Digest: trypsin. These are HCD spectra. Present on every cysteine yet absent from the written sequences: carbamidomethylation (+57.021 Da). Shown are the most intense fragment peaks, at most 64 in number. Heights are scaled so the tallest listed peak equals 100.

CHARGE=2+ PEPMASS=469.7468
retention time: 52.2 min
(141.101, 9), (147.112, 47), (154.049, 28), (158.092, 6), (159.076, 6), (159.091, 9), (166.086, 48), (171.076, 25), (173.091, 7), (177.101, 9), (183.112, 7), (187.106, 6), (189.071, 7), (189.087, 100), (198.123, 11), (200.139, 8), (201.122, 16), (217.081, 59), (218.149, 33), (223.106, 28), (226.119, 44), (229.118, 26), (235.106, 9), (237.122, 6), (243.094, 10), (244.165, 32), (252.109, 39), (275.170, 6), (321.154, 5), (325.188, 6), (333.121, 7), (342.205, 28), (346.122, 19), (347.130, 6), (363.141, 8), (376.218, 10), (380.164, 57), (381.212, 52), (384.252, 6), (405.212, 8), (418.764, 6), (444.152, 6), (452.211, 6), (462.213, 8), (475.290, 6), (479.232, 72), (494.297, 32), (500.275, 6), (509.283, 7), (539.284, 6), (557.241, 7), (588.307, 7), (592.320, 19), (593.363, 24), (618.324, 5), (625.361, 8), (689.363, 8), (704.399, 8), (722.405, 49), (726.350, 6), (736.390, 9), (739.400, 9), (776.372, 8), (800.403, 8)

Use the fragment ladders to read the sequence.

The neutral mass is 937.479 Da for the 2+ precursor at m/z 469.7468.

y ions: C-terminus first, starting mass water plus a proton (19.018):
y1 147.112: +128.094 = K
y2 218.149: +71.037 = A
y3 381.212: +163.063 = Y
y4 494.297: +113.085 = L/I
y5 593.363: +99.066 = V
y6 722.405: +129.042 = E
From the end of the y ladder to the whole peptide (MH+): 216.08 = a gap that fits D + T, or E + S (order open)

Here is the b series, read from the N-terminus and starting from a proton (1.007):
b2 217.081: +216.074 = a gap that fits D + T, or E + S (order open)
b3 346.122: +129.041 = E

Sequence with mass gaps: [gap 216.074]EVLYAK. L is written for L/I.

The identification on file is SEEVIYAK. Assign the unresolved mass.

216.074: SE, 216.075 by calculation
Whole peptide: calculated 937.476 Da, measured 937.479.

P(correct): 99%
Matched peaks:
147.11	y_1
189.09	a_2
200.14	y_2-H2O
201.12	y_2-NH3
217.08	b_2
218.15	y_2
346.12	b_3
381.21	y_3
494.30	y_4
593.36	y_5
704.40	y_6-H2O
722.41	y_6